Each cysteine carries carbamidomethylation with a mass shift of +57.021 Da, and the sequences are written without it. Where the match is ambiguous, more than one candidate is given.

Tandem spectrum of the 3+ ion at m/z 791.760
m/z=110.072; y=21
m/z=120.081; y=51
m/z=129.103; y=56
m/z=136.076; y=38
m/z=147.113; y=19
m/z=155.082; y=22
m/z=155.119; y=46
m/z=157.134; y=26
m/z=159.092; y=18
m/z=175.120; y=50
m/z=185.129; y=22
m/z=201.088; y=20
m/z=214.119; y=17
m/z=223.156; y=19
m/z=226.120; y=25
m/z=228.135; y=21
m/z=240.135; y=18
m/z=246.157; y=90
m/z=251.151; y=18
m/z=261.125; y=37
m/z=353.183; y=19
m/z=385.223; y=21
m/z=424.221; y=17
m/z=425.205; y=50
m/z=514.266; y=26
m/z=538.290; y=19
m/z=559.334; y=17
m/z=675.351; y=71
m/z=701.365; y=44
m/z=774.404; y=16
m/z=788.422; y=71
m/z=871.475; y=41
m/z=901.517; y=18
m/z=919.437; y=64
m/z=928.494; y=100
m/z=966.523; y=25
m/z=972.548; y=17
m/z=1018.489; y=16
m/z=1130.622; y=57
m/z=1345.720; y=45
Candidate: [+42.0106]-ISQAPYLGGVGSAGTALLHIYDK
Match confidence: strong
Mods: acetylation on the N-terminus
Elemental formula: C108H169N27O33
Share of listed intensity explained: 42%
From protein: von Willebrand factor A domain-containing protein 2 (VWA2, Q5GFL6)
Residues: 598-620
Observed mass: 2372.258 Da
Stretches of unproven order: I1-A4, P5-V10, G11-A13, G14-T15, Y21-D22
Identified fragments: 147.113 y1; 425.205 y3; 538.290 y4; 675.351 y5; 788.422 y6; 901.517 y7; 972.548 y8; 1130.622 y10; 1345.720 y13; 966.523 y19(2+); 129.103 y1-H2O; 353.183 b3-H2O; 424.221 b4-H2O; 214.119 GGV internal; 228.135 LGG internal; 110.072 imm H; 136.076 imm Y

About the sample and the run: Sample source (organism): Homo sapiens. Precursor fragmentation: HCD.